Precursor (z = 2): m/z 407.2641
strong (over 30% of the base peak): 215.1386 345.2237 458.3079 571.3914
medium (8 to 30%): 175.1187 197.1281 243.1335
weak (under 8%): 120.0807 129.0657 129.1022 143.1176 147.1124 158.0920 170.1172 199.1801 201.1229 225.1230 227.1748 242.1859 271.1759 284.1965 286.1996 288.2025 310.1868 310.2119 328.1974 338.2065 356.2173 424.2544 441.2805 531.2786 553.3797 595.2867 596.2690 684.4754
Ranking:
1) EIILGIR | 99%
Modifications: none
Elemental formula: C37H68N10O10
Calculated monoisotopic mass: 812.5120 Da
Precursor error: +2.0 ppm
Matched intensity: 89%
Cleavages seen: 6 of 6
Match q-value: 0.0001
Precursor neutral mass: 812.514 Da
Order taken from the database: none
Fragment matches: [(175.12, "y1"), (288.20, "y2"), (345.22, "y3"), (458.31, "y4"), (571.39, "y5"), (286.20, "y5++"), (684.48, "y6"), (243.13, "b2"), (356.22, "b3"), (158.09, "y1-NH3"), (271.18, "y2-NH3"), (328.20, "y3-NH3"), (441.28, "y4-NH3"), (225.12, "b2-H2O"), (338.21, "b3-H2O"), (215.14, "a2"), (199.18, "int. II-CO"), (227.17, "int. II"), (284.20, "int. ILG")]

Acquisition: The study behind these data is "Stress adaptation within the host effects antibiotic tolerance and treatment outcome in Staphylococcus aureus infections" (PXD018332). Organism: Staphylococcus aureus. Conditions of this sample: extract: insoluble protein fraction, trypsin digest. Proteins were digested with trypsin. Instrument used: Q Exactive.